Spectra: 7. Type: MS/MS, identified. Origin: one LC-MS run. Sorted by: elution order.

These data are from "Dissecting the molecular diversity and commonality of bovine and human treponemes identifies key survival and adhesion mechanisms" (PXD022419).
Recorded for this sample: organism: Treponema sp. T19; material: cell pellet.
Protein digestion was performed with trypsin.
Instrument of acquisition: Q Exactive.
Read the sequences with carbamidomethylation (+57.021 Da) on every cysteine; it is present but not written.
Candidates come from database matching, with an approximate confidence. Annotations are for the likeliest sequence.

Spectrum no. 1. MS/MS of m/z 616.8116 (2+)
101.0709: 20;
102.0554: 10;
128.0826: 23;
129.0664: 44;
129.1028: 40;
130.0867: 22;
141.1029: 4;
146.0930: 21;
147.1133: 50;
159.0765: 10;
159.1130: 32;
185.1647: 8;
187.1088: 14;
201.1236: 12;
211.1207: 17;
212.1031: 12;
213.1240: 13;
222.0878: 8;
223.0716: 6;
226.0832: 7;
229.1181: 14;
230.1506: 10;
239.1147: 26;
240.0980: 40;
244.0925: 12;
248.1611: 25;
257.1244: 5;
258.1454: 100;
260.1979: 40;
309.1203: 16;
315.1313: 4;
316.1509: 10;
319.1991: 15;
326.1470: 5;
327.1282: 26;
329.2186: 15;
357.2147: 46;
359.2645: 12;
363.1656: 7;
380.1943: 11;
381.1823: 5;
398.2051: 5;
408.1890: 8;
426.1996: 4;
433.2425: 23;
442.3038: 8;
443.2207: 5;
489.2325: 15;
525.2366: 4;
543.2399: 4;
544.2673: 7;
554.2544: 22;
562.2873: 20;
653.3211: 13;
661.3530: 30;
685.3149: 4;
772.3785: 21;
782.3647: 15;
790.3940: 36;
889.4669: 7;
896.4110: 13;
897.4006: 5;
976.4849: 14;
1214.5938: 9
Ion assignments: y1+ 147.1133, y2+ 248.1611, y3+ 319.1991, y4+ 433.2425, y5+ 562.2873, y6+ 661.3530, y7+ 790.3940, y8+ 889.4669, y9+ 976.4849, b2+ 257.1244, b4+ 443.2207, y1-H2O+ 129.1028, y1-NH3+ 130.0867, y2-H2O+ 230.1506, y5-H2O+ 544.2673, y7-H2O+ 772.3785, b2-H2O+ 239.1147, b2-NH3+ 240.0980, b3-H2O+ 326.1470, b3-NH3+ 327.1282, b4-NH3+ 426.1996, b5-H2O+ 554.2544, b6-H2O+ 653.3211, b7-H2O+ 782.3647, b8-H2O+ 896.4110, b8-NH3+ 897.4006, a1+ 101.0709, internal SV-CO 159.1130, internal SV 187.1088, internal VE-CO 201.1236, internal EN-H2O 226.0832, internal VE 229.1181, internal EN 244.0925, internal ENA 315.1313, internal SVE 316.1509, immonium E 102.0554
Top hit: QQSVEVENATK
Conf.: 99%
Formula: C50H85N15O21
Calculated monoisotopic mass: 1231.6044 Da
Protein match: Uncharacterized protein (HMPREF9195_00429, A0AA87NTM1)

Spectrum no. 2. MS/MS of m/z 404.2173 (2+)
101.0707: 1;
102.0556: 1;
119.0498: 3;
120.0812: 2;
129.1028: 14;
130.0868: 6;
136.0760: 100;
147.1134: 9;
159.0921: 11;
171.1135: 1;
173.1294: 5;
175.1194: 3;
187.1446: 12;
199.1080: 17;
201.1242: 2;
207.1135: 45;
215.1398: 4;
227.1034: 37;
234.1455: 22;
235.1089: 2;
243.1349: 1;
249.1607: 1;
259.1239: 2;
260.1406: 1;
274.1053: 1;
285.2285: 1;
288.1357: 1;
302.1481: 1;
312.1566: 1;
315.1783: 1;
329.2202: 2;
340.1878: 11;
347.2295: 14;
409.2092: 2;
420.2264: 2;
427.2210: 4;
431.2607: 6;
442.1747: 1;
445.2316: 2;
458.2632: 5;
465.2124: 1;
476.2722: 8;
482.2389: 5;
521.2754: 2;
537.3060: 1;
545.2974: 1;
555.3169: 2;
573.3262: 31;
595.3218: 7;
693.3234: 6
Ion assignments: y1+ 147.1134, y2+ 234.1455, y3+ 347.2295, y4+ 476.2722, y5+ 573.3262, b2+ 235.1089, y1-H2O+ 129.1028, y1-NH3+ 130.0868, y3-H2O+ 329.2202, y4-H2O+ 458.2632, y5-H2O+ 555.3169, a2+ 207.1135, internal LS-CO 173.1294, internal PE-CO 199.1080, internal LS 201.1242, internal EL-CO 215.1398, internal PE 227.1034, internal EL 243.1349, internal PEL 340.1878, internal PELS 427.2210, immonium E 102.0556, immonium Y 136.0760
Top hit: AYPELSK
Conf.: 98%
Formula: C37H58N8O12
Calculated monoisotopic mass: 806.4174 Da
Protein match: Polyribonucleotide nucleotidyltransferase (pnp, A0AA87NT67)

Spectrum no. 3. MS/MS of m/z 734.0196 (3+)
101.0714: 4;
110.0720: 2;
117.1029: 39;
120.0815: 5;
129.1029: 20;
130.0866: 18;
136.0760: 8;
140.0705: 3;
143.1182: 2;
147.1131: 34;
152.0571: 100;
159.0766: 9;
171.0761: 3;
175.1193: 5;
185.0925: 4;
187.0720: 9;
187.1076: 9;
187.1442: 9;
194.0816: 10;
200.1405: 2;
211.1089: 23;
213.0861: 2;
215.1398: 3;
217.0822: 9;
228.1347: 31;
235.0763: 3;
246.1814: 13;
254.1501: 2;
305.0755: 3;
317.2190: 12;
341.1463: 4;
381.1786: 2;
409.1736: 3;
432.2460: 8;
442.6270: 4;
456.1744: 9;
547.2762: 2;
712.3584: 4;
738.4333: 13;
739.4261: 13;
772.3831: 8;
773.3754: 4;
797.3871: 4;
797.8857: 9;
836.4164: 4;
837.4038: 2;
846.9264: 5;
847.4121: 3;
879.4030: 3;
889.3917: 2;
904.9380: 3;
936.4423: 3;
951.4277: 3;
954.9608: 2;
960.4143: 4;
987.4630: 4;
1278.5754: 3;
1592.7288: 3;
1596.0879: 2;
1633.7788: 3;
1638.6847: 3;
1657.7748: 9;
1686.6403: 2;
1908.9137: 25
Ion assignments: y1+ 147.1131, y2+ 246.1814, y3+ 317.2190, y4+ 432.2460, y5+ 547.2762, y7+ 772.3831, y12++ 712.3584, y14+ 1657.7748, y16++ 936.4423, b2+ 228.1347, y1-H2O+ 129.1029, y1-NH3+ 130.0866, y17-CH4SO+ 1908.9137, b2-NH3+ 211.1089, a2+ 200.1405, internal PQD 341.1463, internal PQDD 456.1744, immonium Q 101.0714, immonium F 120.0815, immonium Y 136.0760
Top hit: VQTDVSM(ox)FANRYPQDDAVK
Conf.: 99%
Formula: C94H146N26O33S
Calculated monoisotopic mass: 2199.0266 Da
Protein match: DUF1565 domain-containing protein (HMPREF9195_00873, A0AA87NR68)

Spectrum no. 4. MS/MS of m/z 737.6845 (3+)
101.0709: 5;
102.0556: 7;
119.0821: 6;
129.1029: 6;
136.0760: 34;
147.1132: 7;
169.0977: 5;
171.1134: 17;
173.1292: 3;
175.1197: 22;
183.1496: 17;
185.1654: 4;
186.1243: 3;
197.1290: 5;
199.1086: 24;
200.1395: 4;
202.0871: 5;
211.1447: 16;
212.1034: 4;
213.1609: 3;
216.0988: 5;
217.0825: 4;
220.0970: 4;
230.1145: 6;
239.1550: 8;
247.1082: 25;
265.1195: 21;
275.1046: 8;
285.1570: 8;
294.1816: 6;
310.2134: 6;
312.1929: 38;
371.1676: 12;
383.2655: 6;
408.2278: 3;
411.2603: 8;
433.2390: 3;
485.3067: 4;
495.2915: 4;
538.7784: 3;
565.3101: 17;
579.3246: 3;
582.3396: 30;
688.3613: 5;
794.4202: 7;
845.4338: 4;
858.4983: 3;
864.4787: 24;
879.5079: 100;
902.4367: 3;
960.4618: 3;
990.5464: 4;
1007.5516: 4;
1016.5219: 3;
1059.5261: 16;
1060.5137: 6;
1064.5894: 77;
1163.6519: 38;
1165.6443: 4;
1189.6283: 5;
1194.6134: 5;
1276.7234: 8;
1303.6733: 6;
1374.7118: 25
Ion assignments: y1+ 175.1197, y4+ 579.3246, y6+ 864.4787, y8++ 538.7784, y9+ 1189.6283, y10+ 1303.6733, y11+ 1374.7118, y13++ 794.4202, y15++ 902.4367, y8-NH3+ 1059.5261, b2-H2O+ 275.1046, a1+ 102.0556, a2+ 265.1195, internal NVA 285.1570, immonium Q 101.0709, immonium Y 136.0760
Top hit: EYDDTNVANLPDERYQIR
Conf.: 99%
Formula: C94H143N27O35
Calculated monoisotopic mass: 2210.0240 Da
Protein match: Cytoplasmic filament protein A (HMPREF9195_01618, A0AA87TEN0)
Probably co-isolated: TPIVGQPSIPGGPVR/2 at m/z 737.93, with b2+ 199.1086, b3+ 312.1929, b4+ 411.2603, y6+ 582.3396, y9+ 879.5079, y11+ 1064.5894, y12+ 1163.6519

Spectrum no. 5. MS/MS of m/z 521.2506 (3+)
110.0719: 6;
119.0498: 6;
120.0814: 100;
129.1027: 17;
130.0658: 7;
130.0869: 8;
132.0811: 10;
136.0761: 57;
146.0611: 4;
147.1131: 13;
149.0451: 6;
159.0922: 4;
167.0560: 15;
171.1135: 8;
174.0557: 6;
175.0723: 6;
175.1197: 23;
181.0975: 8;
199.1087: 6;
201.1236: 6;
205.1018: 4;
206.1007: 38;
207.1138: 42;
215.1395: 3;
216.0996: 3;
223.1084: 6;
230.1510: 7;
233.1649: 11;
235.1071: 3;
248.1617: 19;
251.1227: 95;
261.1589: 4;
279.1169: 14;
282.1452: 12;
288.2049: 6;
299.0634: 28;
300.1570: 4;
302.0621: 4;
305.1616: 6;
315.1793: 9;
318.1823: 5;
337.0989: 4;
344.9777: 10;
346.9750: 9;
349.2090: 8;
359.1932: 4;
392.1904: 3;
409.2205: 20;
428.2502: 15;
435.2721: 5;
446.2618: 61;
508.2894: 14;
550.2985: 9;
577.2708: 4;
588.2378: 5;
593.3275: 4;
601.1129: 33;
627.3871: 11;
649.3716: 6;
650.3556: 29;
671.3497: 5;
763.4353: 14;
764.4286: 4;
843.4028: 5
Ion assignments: y1+ 175.1197, y3+ 409.2205, y4+ 508.2894, y5+ 671.3497, y7+ 843.4028, y2-NH3+ 305.1616, y3-NH3+ 392.1904, b5-H2O+ 588.2378, a2+ 216.0996, immonium F 120.0814, immonium Y 136.0761
Top hit: QDFTNLGDYVSFR
Conf.: 90%
Formula: C70H100N18O23
Calculated monoisotopic mass: 1560.7209 Da
Protein match: Histidine kinase/HSP90-like ATPase domain-containing protein (HMPREF9195_01938, A0AA87TG24)

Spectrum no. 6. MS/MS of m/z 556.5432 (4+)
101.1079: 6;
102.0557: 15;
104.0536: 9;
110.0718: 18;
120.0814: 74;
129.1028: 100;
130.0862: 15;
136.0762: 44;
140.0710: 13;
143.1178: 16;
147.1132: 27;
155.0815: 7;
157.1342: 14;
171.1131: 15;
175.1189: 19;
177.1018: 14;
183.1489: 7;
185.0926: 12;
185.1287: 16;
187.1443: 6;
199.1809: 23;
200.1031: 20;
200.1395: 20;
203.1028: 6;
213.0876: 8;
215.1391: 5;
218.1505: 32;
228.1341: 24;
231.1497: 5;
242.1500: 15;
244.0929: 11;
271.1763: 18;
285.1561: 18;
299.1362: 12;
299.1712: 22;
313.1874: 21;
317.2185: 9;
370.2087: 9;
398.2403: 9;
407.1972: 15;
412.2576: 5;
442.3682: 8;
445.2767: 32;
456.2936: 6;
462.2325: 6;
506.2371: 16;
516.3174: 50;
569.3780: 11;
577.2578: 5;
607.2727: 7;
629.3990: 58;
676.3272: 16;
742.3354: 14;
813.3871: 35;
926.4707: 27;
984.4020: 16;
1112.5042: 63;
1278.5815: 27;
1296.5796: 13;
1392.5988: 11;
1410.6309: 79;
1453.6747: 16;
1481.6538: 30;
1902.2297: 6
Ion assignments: y1+ 147.1132, y2+ 218.1505, y3+ 317.2185, y5+ 445.2767, y6+ 516.3174, y7+ 629.3990, b5+ 607.2727, b9+ 1112.5042, b11+ 1296.5796, b12+ 1410.6309, y1-H2O+ 129.1028, y1-NH3+ 130.0862, y2-H2O+ 200.1395, b11-H2O+ 1278.5815, a1+ 101.1079, internal AV-CO 143.1178, internal AI-CO 157.1342, internal AV 171.1131, internal PS 185.0926, internal AI 185.1287, internal AGA 200.1031, internal DP 213.0876, internal GAV 228.1341, internal IAG 242.1500, internal PSN 299.1362, internal NAI 299.1712, internal IAGA 313.1874, internal NAII 412.2576, internal DYRA 506.2371, immonium E 102.0557, immonium F 120.0814, immonium Y 136.0762
Top hit: KFESDYRADPSNAIIAGAVAK
Conf.: 99%
Formula: C98H155N27O32
Calculated monoisotopic mass: 2222.1331 Da
Protein match: Aminopeptidase (HMPREF9195_01601, A0AA87NSB9)

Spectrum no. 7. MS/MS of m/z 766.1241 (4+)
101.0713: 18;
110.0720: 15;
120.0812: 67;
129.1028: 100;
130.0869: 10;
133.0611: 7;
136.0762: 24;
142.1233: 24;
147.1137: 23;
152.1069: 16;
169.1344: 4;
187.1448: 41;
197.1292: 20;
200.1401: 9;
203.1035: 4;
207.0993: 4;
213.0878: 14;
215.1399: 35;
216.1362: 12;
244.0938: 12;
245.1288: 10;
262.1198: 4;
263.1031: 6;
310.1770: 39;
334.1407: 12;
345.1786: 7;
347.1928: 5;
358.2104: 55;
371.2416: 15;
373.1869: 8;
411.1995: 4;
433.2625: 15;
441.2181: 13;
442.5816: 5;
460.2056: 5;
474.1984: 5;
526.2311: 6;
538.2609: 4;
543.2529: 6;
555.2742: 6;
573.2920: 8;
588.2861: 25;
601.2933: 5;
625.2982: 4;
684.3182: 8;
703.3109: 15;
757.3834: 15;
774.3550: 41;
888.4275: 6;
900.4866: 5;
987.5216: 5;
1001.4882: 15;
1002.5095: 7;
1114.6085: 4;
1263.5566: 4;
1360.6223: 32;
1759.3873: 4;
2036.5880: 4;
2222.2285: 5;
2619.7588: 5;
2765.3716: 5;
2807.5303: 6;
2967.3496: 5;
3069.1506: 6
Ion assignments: y1+ 147.1137, y2+ 310.1770, y3+ 441.2181, y4+ 588.2861, y5+ 703.3109, y6+ 774.3550, y10+ 1263.5566, y11+ 1360.6223, b2+ 215.1399, b7+ 757.3834, b9+ 1001.4882, y1-H2O+ 129.1028, y1-NH3+ 130.0869, b2-H2O+ 197.1292, a2+ 187.1448, internal PD 213.0878, internal SK 216.1362, internal DQ 244.0938, internal PF 245.1288, internal FN 262.1198, internal DF 263.1031, internal ADF 334.1407, internal SKE 345.1786, internal PFQ 373.1869, internal DSKE 460.2056, internal PDFN 474.1984, immonium Q 101.0713, immonium F 120.0812, immonium Y 136.0762
Top hit: LTDQGKNPFQLDSKEPDFNLADFMYK
Conf.: 90%
Formula: C138H205N33O44S
Calculated monoisotopic mass: 3060.4539 Da
Protein match: Pyruvate:ferredoxin (Flavodoxin) oxidoreductase (HMPREF9195_00206, A0AA87NRN2)